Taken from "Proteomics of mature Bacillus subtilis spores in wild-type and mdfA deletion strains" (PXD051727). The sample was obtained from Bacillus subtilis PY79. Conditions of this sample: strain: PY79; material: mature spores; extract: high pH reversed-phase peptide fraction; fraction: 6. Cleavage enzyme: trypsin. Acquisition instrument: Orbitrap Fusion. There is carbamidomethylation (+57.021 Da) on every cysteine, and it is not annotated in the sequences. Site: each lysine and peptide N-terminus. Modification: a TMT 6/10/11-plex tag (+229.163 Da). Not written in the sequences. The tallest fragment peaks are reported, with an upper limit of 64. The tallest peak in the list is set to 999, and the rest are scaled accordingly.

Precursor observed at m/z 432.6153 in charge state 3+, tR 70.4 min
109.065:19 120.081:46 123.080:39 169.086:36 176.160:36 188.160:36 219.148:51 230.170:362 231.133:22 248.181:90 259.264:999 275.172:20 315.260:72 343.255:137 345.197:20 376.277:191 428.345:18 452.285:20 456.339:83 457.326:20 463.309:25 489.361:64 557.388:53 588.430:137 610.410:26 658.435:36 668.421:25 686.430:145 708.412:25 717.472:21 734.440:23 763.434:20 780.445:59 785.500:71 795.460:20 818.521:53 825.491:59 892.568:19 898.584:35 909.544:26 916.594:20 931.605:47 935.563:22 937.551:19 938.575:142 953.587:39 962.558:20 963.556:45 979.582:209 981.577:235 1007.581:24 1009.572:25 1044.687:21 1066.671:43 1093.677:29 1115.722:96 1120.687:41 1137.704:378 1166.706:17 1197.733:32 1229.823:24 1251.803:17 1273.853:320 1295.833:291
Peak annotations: 230.170 = intact tag, 315.260 = a1+, 343.255 = b1+, 376.277 = y1+, 428.345 = a2+, 456.339 = b2+, 557.388 = b3+, 658.435 = b4+, 953.587 = y6+, 1295.833 = precursor+
Interpretation: LLTTVYK
Confidence in the match: probable
Modifications: only the fixed ones; Elemental formula: C56[13C]8H108N10[15N]2O15; Calculated mass: 1294.8266 Da; Mass error: -2.0 ppm; Explained intensity: 24%; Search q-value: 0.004; Source protein: Uncharacterized protein (P5658_15000, A0AC61YVD3); Position in protein: 103-109; Order taken from the database: V5-Y6